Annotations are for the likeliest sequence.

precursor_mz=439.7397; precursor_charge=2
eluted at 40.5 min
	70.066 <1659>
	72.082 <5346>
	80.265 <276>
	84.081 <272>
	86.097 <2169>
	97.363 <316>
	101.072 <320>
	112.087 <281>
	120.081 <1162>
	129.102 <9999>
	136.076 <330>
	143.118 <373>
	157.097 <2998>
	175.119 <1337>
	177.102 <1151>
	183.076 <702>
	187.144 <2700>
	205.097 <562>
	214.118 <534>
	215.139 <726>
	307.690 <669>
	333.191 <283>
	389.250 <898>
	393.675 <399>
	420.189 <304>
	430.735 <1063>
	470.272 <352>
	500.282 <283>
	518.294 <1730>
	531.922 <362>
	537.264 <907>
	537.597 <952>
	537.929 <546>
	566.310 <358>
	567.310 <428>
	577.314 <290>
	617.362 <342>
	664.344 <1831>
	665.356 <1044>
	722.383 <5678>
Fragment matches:
175.119	y1
389.250	y3
518.294	y4
665.356	y5
722.383	y6
157.097	b2
214.118	b3
500.282	y4-H2O
129.102	a2
430.735	prec-H2O^2+
177.102	GF-CO internal
187.144	TL-CO internal
205.097	GF internal
215.139	TL internal
72.082	imm. V
86.097	imm. L/I
112.087	imm. R-NH3
120.081	imm. F
Assignment: GVGFETLR - secure
Elemental formula: C39H63N11O12 | Error: -1.0 ppm | Matched intensity: 76% | Bond coverage: 5 of 7 | Source protein: SMF family protein (Pden_3129, A1B6R6)

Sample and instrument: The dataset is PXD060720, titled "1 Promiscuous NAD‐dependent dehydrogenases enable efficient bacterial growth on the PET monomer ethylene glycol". Sample: Paracoccus denitrificans SD1. Sample details: material: cells. The protease used was trypsin. Fragment spectra were generated by HCD and measured on Orbitrap Exploris 480.